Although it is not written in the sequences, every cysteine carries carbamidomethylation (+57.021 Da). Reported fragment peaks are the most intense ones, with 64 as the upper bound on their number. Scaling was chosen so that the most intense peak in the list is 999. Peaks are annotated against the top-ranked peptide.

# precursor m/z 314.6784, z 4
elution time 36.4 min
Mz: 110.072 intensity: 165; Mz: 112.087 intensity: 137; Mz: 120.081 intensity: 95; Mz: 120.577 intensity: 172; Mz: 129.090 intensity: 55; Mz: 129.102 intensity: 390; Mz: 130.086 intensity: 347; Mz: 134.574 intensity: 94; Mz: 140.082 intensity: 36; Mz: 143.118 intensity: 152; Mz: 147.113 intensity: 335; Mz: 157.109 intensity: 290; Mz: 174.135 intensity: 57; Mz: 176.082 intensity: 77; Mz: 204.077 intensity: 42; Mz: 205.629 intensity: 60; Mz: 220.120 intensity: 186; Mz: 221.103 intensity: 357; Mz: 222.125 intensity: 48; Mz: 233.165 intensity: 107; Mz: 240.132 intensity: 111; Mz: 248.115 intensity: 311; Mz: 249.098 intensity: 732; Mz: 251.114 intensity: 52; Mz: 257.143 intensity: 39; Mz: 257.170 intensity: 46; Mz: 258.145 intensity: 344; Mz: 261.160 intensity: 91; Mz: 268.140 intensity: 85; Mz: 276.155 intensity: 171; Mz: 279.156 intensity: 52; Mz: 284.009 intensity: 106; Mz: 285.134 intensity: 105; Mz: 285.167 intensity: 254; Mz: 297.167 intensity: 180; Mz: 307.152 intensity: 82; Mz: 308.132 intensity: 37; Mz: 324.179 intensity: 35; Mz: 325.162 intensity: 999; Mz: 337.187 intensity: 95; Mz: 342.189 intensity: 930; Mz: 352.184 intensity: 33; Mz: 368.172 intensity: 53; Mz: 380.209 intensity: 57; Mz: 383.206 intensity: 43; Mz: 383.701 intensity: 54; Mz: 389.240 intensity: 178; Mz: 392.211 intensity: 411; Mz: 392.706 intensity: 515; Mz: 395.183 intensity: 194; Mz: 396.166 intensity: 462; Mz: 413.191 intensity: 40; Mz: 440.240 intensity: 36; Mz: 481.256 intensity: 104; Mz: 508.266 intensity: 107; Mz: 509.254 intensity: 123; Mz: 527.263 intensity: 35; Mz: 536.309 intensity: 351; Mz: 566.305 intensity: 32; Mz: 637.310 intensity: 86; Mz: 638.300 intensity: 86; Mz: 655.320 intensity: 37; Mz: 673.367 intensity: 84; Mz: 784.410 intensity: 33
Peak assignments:
147.11  y1+
276.16  y2+
389.24  y3+
536.31  y4+
673.37  y5+
337.19  y5++
285.17  b2+
342.19  b3+
129.10  y1-H2O+
130.09  y1-NH3+
258.15  y2-H2O+
392.21  y6-H2O++
392.71  y6-NH3++
268.14  b2-NH3+
134.57  b2-NH3++
324.18  b3-H2O+
325.16  b3-NH3+
566.31  b5-NH3+
352.18  b6-NH3++
257.17  a2+
233.17  FL-CO internal
261.16  FL internal
285.13  HF internal
413.19  QHF internal
527.26  HFLE internal
110.07  immonium H
112.09  immonium R-NH3
120.08  immonium F
Candidate: RQGLQHFLEK [firm, 99%]
Formula: C56H90N18O15 | Calculated mass: 1254.6833 Da | Backbone bonds with an ion: 7 of 9 | Protein's organism: Homo sapiens | Observed mass: 1254.684 Da | Residues whose order the peaks leave open: R1-Q2, L4-Q5

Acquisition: The sample material stems from Homo sapiens. Protein digestion was performed with trypsin. Tandem mass spectra were obtained by HCD.